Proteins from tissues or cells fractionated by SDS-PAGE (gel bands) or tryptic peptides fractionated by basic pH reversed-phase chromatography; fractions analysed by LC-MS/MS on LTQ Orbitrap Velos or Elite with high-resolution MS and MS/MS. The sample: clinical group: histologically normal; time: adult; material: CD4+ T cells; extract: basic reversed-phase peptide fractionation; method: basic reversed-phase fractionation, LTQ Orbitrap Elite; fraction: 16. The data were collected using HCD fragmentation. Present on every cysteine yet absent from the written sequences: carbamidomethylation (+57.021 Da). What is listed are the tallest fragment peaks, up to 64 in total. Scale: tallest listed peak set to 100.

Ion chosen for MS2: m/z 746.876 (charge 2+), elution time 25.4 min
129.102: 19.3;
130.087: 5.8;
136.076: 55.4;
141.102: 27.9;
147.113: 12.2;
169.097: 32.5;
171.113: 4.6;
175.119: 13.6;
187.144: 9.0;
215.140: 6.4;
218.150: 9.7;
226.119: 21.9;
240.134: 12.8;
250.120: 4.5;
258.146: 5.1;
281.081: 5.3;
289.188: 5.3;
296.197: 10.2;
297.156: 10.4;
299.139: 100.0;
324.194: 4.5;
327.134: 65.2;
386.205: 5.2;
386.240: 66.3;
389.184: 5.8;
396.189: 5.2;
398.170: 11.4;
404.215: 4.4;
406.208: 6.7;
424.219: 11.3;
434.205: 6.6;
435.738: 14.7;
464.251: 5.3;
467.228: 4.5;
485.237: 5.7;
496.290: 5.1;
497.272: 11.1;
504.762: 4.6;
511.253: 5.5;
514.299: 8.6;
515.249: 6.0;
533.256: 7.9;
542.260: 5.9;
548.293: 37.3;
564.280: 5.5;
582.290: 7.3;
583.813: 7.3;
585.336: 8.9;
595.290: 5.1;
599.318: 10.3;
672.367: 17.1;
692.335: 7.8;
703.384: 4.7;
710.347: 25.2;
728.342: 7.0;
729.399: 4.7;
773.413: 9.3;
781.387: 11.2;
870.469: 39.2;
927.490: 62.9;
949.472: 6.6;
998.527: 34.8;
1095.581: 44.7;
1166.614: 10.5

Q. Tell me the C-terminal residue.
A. The residue is lysine (K).

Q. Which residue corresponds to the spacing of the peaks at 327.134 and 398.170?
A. The two peaks differ by 71.036; this matches alanine (A), residue mass 71.037.

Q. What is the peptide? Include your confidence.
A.
  YYAPAGPTSAQPAAK | secure, 99%

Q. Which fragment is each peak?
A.
- 129.10: y1-H2O
- 130.09: y1-NH3
- 136.08: imm Y
- 141.10: int AP-CO
- 147.11: y1
- 169.10: int AP
- 218.15: y2
- 226.12: int QP
- 240.13: int APA
- 289.19: y3
- 297.16: int AQP
- 299.14: a2
- 327.13: b2
- 386.24: y4
- 398.17: b3
- 424.22: int PAGPT
- 435.74: y9(2+)
- 464.25: y10(2+)
- 485.24: int PTSAQ
- 497.27: y5-NH3
- 511.25: int PAGPTS
- 514.30: y5
- 548.29: y12(2+)
- 582.29: int PTSAQP
- 583.81: y13(2+)
- 585.34: y6
- 672.37: y7
- 773.41: y8
- 870.47: y9
- 927.49: y10
- 998.53: y11
- 1095.58: y12
- 1166.61: y13

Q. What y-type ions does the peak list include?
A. y1, y2, y3, y4, y5, y6, y7, y8, y9, y10, y11, y12 and y13.